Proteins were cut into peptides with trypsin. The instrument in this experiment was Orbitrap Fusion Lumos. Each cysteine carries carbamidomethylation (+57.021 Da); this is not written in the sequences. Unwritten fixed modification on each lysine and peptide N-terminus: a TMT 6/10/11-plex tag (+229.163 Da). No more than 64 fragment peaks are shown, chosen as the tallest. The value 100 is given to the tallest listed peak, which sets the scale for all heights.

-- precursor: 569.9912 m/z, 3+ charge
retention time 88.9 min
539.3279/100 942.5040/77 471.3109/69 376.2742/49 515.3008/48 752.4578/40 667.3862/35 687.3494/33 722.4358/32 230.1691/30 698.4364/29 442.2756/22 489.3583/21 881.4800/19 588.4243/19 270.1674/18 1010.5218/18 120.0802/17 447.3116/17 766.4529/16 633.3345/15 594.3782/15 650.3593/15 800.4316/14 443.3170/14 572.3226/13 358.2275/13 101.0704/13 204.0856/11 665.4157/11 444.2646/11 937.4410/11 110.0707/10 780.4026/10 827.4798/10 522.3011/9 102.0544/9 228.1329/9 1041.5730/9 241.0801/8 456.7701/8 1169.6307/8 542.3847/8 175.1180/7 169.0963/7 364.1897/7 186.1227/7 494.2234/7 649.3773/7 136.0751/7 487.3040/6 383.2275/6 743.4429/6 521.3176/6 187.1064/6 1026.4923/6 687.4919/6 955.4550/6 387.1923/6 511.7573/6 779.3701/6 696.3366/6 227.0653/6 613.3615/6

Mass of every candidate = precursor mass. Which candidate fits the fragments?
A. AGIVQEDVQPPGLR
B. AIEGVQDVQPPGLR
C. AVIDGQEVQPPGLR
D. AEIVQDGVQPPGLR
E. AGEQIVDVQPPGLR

Option A.

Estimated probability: 0.99
Fragment annotation: 101.0704 (imm Q); 102.0544 (imm E); 175.1180 (y1); 228.1329 (int. VQ); 230.1691 (cleaved tag); 270.1674 (y5^2+); 358.2275 (b2); 442.2756 (y4); 443.3170 (a3); 471.3109 (b3); 522.3011 (y5-NH3); 539.3279 (y5); 650.3593 (y6-NH3); 667.3862 (y6); 698.4364 (b5); 766.4529 (y7); 827.4798 (b6); 881.4800 (y8); 942.5040 (b7); 1010.5218 (y9); 1041.5730 (b8); 1169.6307 (b9)